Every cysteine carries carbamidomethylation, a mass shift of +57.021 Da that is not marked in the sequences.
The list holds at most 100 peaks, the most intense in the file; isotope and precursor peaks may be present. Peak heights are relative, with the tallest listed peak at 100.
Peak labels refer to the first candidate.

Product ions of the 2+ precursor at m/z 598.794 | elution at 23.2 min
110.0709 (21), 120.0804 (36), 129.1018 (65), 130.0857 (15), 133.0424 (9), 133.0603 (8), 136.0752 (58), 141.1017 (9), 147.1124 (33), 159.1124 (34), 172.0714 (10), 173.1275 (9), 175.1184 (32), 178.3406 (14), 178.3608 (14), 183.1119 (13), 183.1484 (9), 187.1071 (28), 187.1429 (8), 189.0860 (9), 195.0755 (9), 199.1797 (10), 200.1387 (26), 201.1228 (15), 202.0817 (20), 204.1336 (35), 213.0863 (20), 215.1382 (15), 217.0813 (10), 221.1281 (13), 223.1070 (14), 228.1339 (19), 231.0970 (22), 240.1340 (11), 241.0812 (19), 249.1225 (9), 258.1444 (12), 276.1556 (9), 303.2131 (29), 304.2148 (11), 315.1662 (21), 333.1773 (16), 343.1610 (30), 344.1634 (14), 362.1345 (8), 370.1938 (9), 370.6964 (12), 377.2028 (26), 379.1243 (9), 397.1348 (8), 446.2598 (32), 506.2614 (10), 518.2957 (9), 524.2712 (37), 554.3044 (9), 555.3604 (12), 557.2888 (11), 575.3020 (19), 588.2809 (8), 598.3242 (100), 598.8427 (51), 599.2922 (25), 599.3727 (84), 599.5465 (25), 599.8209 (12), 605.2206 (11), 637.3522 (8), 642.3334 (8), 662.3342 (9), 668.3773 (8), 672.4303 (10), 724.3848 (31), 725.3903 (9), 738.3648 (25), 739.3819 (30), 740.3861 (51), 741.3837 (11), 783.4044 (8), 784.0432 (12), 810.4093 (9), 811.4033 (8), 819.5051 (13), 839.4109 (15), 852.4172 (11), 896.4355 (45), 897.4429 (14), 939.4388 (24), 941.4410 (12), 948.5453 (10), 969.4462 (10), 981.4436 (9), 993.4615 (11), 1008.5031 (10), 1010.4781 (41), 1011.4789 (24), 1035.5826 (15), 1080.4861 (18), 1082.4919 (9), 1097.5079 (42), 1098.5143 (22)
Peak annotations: 147.1124: y1, 276.1556: y2, 377.2028: y3, 524.2712: y4, 637.3522: y5, 724.3848: y6, 839.4109: y7, 896.4355: y8, 1010.4781: y9, 1097.5079: y10, 187.1071: b2, 129.1018: y1-18, 130.0857: y1-17, 258.1444: y2-18, 506.2614: y4-18, 993.4615: y9-17, 1080.4861: y10-17, 159.1124: a2, 120.0804: imm. F, 725.3903: y6 M+1, 897.4429: y8 M+1, 1011.4789: y9 M+1
Leading candidate: VSNGDSIFTEK
Confidence: 0.99
Could also be: none
Calculated monoisotopic mass: 1195.5721 Da; Bonds covered: 10 of 10; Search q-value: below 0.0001; Order taken from the database: none
Probably mixed in: CAEKVPTPTNSYTGIR [z=3] - 175.1184: y1, 588.2809: b5, 810.4093: y7, 1008.5031: y9, 1098.5143: b10

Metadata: Sample organism: Arabidopsis thaliana. Sample details: material: whole seedlings; time: 11 days old. Protease: trypsin. Acquired on Orbitrap Fusion Lumos with HCD.